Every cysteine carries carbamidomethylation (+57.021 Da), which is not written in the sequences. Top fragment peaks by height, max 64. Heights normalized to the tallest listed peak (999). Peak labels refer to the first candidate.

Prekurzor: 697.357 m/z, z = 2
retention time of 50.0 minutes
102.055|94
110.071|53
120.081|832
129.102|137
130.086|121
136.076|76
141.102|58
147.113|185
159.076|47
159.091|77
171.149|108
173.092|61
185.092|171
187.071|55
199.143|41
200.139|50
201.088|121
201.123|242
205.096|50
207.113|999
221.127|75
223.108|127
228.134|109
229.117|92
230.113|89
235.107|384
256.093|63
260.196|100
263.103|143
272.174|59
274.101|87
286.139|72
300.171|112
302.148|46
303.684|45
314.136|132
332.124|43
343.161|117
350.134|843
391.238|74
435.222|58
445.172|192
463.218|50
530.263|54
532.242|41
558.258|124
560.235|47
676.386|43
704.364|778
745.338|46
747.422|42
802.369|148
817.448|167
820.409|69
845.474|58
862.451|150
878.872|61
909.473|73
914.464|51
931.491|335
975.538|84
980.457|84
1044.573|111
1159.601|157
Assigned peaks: 207.113 = a2 | 350.134 = b3 | 120.081 = Imm-F | 704.364 = y6 | 235.107 = b2 | 931.491 = y8 | 201.123 = int(DI-CO) | 445.172 = int(PSEM) | 147.113 = y1 | 185.092 = int(PS) | 817.448 = y7 | 1159.601 = y10 | 263.103 = int(FD) | 129.102 = y1-H2O | 314.136 = int(PSE) | 558.258 = int(PSEMI) | 130.086 = y1-NH3 | 343.161 = int(DIN) | 1044.573 = y9 | 228.134 = int(IN) | 260.196 = y2 | 102.055 = Imm-E | 229.117 = int(DI) | 391.238 = y3 | 435.222 = a4 | 914.464 = y8-NH3 | 463.218 = b4 | 200.139 = int(IN-CO) | 560.235 = b5-NH3 | 332.124 = b3-H2O
Leading candidate: SFDINLPSEMIK, 0.99
Modifications: none
Calculated mass: 1392.6959 Da
Matched intensity: 74%
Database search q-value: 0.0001
Order not fixed by the main ion series: S1-F2, P7-E9

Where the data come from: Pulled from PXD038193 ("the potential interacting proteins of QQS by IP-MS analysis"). Source species: Arabidopsis thaliana. Sample conditions: material: anthers; time: flower stage 12-15; genotype: QQS overexpression (35S:QQS-Flag); extract: anti-FLAG immunoprecipitation. The protease here was trypsin. Peptides were fragmented with HCD and the spectra were recorded on LTQ.